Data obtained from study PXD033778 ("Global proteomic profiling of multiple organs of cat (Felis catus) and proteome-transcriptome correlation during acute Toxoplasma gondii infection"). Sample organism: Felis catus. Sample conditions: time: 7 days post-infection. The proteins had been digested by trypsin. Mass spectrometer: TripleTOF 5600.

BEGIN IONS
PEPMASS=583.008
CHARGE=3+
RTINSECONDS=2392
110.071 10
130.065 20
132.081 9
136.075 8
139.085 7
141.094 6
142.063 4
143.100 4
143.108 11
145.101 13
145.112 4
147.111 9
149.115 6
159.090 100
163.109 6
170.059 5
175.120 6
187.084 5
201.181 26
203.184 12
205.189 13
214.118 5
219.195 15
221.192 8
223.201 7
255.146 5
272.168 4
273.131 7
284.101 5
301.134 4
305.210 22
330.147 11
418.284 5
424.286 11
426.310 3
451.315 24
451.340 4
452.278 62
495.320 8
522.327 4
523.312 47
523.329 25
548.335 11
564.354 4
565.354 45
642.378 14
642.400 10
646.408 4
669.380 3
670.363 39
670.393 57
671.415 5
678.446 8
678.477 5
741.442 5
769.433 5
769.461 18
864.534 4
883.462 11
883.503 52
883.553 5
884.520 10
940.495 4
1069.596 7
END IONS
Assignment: [iTRAQ8plex]-FAFVNWINK[iTRAQ8plex]
Match probability: 99%
PTMs: an iTRAQ 8-plex tag on the N-terminus and an iTRAQ 8-plex tag on K9
Monoisotopic mass: 1746.0078 Da
Cleavages seen: 8 of 8
Protein match: Lymphocyte cytosolic protein 1 (LCP1, A0ABI7ZKA3)
Position in protein: 248-256
Neutral mass: 1746.002 Da
Fragment ions:
mz,ion
159.090,W immonium
214.118,VN internal
424.286,a1+
451.315,y1+
452.278,b1+
495.320,a2+
523.312,b2+
548.335,y2-NH3+
565.354,y2+
642.400,a3+
670.393,b3+
678.446,y3+
769.461,b4+
864.534,y4+
883.503,b5+
1069.596,b6+